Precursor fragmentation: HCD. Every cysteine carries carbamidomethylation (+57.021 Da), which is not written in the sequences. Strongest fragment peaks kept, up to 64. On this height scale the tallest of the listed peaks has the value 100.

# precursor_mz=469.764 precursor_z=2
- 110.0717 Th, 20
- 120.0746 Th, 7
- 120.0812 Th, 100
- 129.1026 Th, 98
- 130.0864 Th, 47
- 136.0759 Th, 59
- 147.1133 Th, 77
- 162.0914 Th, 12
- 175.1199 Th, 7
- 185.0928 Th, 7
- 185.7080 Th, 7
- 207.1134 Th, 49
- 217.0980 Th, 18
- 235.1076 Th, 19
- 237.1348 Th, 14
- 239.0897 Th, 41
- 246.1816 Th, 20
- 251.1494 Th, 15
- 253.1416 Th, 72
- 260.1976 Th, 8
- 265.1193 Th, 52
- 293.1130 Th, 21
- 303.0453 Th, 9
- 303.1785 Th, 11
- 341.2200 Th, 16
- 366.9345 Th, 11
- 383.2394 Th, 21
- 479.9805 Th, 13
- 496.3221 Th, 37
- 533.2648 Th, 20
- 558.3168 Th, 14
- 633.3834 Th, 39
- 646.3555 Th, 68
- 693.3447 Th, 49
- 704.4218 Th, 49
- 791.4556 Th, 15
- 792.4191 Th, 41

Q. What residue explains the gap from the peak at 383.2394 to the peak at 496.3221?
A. The difference is 113.0827, which corresponds to leucine or isoleucine (L/I), residue mass 113.0841.

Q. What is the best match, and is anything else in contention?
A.
1) FSAHLHVK, probability 99%

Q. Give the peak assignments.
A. imm. H 110.07 | imm. F 120.08 | y1-H2O 129.10 | y1-NH3 130.09 | y1 147.11 | a2 207.11 | b2-H2O 217.10 | b2 235.11 | HV internal 237.13 | y2 246.18 | HL internal 251.15 | y3 383.24 | y4 496.32 | y5 633.38 | b6 693.34 | y6 704.42 | y7 791.46 | b7 792.42

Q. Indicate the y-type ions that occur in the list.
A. y1, y2, y3, y4, y5, y6 and y7.

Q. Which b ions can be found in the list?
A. b2, b6 and b7.